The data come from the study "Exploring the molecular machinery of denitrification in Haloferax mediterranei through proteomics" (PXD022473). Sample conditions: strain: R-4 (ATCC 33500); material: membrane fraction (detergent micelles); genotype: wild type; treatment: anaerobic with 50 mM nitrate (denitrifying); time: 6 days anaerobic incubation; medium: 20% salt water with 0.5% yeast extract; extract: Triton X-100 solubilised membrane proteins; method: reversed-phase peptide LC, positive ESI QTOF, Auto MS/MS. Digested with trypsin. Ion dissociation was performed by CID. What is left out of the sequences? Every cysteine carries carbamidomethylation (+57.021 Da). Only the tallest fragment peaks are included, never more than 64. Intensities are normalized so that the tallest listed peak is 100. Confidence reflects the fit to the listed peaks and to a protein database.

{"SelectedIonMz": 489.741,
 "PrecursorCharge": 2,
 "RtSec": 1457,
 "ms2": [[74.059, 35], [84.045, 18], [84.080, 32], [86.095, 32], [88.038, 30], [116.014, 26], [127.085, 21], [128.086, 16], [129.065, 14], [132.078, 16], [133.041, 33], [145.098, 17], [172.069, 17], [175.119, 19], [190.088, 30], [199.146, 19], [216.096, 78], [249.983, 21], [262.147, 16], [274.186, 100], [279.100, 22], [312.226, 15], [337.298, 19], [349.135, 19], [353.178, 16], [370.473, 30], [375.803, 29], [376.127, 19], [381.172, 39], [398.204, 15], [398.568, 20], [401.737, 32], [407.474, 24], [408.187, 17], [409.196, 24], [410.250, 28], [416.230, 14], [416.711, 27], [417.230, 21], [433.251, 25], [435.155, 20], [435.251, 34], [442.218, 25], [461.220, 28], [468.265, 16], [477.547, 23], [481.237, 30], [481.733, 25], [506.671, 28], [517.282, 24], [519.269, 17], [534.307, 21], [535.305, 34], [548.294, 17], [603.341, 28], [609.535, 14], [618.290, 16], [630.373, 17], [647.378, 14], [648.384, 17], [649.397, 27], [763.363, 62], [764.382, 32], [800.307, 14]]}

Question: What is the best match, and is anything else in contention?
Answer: TNCITDVR (0.90)

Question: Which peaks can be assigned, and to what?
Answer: y1 175.119 | y2 274.186 | y5 603.341 | y6 763.363 | b2 216.096 | b3 376.127 | a1 74.059 | immonium L/I 86.095 | immonium D 88.038 | immonium C(cam) 133.041

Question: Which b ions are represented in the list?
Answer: b2 and b3.